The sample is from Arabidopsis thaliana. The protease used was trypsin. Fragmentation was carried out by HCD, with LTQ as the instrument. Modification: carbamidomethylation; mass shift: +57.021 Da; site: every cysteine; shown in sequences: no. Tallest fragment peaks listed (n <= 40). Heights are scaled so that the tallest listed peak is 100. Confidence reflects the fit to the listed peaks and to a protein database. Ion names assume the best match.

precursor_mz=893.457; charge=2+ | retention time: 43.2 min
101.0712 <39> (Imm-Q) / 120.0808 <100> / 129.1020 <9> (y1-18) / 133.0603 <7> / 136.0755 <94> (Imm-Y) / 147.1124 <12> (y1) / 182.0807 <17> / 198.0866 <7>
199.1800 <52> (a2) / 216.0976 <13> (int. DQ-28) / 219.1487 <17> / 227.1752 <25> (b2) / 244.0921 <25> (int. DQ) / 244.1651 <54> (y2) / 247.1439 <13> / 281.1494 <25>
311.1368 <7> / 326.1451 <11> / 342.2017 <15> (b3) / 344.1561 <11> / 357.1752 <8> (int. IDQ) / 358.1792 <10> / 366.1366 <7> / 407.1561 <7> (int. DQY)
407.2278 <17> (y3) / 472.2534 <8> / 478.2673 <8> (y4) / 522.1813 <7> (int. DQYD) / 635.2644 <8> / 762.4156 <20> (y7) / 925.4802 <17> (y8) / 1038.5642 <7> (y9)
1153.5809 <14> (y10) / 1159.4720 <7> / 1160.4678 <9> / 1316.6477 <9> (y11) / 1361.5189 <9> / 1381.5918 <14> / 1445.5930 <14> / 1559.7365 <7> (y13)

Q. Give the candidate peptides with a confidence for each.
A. LIDQYDLYGQVAYPK
Estimated probability: 0.99

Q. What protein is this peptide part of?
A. Sucrose-phosphate synthase 4 (SPS4, F4JLK2), residues 564 to 578; the same sequence is also encoded elsewhere (other genes: 4).

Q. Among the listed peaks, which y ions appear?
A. y1, y2, y3, y4, y7, y8, y9, y10, y11 and y13.

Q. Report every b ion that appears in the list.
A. b2 and b3.

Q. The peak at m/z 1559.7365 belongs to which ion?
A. Ion y13 is the peak at m/z 1559.7365: the last 13 residues (DQYDLYGQVAYPK), charge 1+.